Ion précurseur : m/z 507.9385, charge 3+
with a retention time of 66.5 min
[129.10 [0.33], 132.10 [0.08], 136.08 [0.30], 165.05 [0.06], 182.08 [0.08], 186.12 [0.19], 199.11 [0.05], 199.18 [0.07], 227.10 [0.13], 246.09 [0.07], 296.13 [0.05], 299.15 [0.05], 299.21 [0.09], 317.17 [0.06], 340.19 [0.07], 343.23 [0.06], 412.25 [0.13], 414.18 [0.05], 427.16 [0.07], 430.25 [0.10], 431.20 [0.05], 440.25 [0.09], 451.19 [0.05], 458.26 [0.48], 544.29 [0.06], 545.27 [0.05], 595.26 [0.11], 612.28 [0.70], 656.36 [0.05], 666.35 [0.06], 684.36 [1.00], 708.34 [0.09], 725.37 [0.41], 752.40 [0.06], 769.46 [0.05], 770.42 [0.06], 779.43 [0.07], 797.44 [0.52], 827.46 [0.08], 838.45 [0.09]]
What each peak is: 182.08 y1, 296.13 y2, 427.16 y3, 612.28 y5, 725.37 y6, 838.45 y7, 343.23 b3, 458.26 b4, 684.36 b6, 797.44 b7, 595.26 y5-NH3, 708.34 y6-NH3, 440.25 b4-H2O, 666.35 b6-H2O, 779.43 b7-H2O, 656.36 a6, 186.12 internal-GK, 199.11 internal-PE-CO, 227.10 internal-PE, 246.09 internal-MN, 299.21 internal-LGK, 317.17 internal-GKM, 340.19 internal-PEL, 430.25 internal-LGKM, 136.08 Imm-Y
Peptide call: KTIDPELLGKMNY [0.99]
Modified residues: none
Calculated mass: 1520.7909 Da
Precursor error: +1.8 ppm
Share of listed intensity explained: 80%
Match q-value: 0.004
From protein: N-acetylglucosamine-6-sulfatase (GNS, P15586)
Position in protein: 493-505
Species: Homo sapiens
Precursor neutral mass: 1520.794 Da
Residues whose order the peaks leave open: K1-I3, P5-E6, G9-K10

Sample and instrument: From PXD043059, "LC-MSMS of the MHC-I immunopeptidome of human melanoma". In terms of species, the sample is from Homo sapiens. Recorded for this sample: extract: MHC class I immunoprecipitated peptides. Prep note: protease digestion skipped. Which instrument? orbitrap.